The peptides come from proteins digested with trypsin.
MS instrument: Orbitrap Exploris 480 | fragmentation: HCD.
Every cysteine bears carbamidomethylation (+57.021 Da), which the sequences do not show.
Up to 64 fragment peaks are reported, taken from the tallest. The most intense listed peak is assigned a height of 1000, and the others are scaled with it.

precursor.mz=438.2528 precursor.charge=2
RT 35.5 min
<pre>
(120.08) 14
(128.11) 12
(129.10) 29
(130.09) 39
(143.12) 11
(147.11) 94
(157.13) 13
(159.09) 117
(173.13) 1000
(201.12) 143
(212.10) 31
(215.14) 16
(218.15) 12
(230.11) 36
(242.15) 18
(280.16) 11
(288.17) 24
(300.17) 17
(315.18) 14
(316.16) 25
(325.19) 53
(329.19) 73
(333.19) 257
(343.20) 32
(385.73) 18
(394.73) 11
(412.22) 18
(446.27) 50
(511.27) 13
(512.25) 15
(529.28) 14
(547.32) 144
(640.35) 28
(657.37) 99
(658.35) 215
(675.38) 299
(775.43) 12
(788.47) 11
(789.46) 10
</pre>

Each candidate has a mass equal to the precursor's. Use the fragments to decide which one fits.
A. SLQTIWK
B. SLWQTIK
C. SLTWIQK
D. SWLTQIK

A

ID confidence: confident, 99%
Fragment ions: y1-H2O 129.10, y1-NH3 130.09, y1 147.11, Imm-W 159.09, a2 173.13, b2 201.12, internal QT-H2O 212.10, internal TI 215.14, internal QT 230.11, internal LQ 242.15, internal IW 300.17, y2-H2O 315.18, y2-NH3 316.16, internal LQT-H2O 325.19, y2 333.19, internal LQT 343.20, y6-H2O++ 385.73, y6++ 394.73, b4-H2O 412.22, y3 446.27, y4 547.32, y5-H2O 657.37, y5-NH3 658.35, y5 675.38